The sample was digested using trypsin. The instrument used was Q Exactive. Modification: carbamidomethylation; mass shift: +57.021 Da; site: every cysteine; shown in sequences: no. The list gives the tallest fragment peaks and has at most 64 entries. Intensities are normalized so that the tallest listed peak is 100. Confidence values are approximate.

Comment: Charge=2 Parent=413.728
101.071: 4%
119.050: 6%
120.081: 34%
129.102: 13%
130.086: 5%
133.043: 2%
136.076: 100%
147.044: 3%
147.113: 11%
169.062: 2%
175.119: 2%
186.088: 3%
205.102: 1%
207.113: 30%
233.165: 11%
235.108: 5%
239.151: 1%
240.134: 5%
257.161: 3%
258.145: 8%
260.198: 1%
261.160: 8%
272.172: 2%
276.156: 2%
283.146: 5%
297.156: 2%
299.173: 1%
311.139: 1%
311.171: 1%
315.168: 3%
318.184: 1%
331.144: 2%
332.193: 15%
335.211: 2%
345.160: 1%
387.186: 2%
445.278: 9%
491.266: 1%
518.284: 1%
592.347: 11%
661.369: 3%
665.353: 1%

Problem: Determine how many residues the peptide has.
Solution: Its length is 7 residues.

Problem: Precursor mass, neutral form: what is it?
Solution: Neutral mass: 825.441 Da; formula: (m/z − 1.00728) × 2.

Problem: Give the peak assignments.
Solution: 147.113 -> y1+ +K, 332.193 -> y3+ +GQ, 445.278 -> y4+ +L, 592.347 -> y5+ +F, 235.108 -> b2+ +AY, 129.102 -> y1-H2O+, 130.086 -> y1-NH3+, 257.161 -> y2-H2O+, 258.145 -> y2-NH3+, 315.168 -> y3-NH3+, 207.113 -> a2+, 186.088 -> int. GQ, 233.165 -> int. FL-CO, 261.160 -> int. FL, 283.146 -> int. YF-CO, 299.173 -> int. LGQ, 311.139 -> int. YF, 318.184 -> int. FLG, 101.071 -> imm. Q, 120.081 -> imm. F, 136.076 -> imm. Y

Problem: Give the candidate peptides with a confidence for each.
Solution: AYFLGQK
Estimated confidence: 95%
Alternatives: none

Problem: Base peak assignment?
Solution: The peak at m/z 136.076 is imm. Y: the immonium ion of tyrosine.

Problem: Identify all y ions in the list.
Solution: y1, y3, y4 and y5.

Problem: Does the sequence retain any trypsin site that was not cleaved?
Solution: None were missed.